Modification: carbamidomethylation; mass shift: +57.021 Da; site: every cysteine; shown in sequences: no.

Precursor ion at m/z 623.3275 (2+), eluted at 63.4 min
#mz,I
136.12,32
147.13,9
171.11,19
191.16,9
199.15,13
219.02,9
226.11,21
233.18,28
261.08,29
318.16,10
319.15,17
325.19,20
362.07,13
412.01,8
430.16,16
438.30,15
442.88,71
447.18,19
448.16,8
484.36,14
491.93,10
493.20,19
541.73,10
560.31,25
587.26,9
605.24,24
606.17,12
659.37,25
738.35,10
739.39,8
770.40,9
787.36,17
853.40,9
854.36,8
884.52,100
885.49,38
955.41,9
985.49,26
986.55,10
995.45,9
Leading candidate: YPTPQVIQGDK
Confidence: firm
Mods: none
Monoisotopic mass: 1244.6401 Da
Precursor error: +0.3 ppm
Bonds covered: 9 of 10
Observed mass: 1244.640 Da
Order taken from the database: G9-D10
Peak labels: y1 147.13, a2 233.18, b2 261.08, y3 319.15, b3 362.07, y4-NH3 430.16, y8²⁺ 442.88, y4 447.18, y9²⁺ 493.20, y10²⁺ 541.73, y5 560.31, b5 587.26, y6 659.37, y7-NH3 770.40, y7 787.36, y8 884.52, y8 isotope 885.49, y9 985.49, y9 isotope 986.55

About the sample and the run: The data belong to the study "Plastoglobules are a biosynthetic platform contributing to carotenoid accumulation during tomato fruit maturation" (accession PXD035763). The sample was prepared from Solanum lycopersicum. Experimental condition: strain: Micro-Tom; material: fruit plastoglobules. The proteins had been digested by trypsin. Spectra were acquired on Orbitrap Exploris 480. Expect fragment mass errors of up to 0.5 m/z.